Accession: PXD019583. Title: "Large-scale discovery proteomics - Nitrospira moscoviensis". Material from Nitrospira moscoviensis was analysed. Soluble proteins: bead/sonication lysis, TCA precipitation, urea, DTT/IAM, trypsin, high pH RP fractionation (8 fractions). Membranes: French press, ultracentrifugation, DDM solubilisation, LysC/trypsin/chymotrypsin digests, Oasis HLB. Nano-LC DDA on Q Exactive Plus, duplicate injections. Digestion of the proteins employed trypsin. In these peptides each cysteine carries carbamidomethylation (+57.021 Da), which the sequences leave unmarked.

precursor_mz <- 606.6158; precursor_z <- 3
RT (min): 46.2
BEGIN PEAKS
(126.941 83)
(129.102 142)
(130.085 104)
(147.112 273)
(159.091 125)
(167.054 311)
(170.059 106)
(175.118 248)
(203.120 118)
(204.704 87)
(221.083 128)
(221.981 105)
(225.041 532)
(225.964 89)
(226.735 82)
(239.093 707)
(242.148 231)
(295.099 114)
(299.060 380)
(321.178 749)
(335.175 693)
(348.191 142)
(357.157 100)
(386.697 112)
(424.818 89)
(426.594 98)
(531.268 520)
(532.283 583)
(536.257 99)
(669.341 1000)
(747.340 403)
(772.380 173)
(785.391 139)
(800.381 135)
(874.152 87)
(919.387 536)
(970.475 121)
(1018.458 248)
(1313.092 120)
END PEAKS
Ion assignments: y1 +R = 175.118, y4 +PMQ = 531.268, y6 +SE = 747.340, y8 +GD = 919.387, y9 +V = 1018.458, b4 = 532.283, b5 +H = 669.341, b5^2 = 335.175, b6 +M = 800.381, b9^2 +VGD = 536.257, internal-PMQ = 357.157
Match: IRFDHMVGDSEPMQR 99%
Calculated monoisotopic mass: 1816.8349 Da; Precursor mass error: -5.1 ppm; Share of listed intensity explained: 45%; Bonds covered: 7 of 14; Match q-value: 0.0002; From protein: Acetoacetate metabolism regulatory protein AtoC (atoC, A0A0K2GGS6); Position in protein: 140-154; Taxon: Nitrospira moscoviensis; Measured neutral mass: 1816.826 Da; Stretches of unproven order: I1-D4, G8-D9, S10-E11, P12-Q14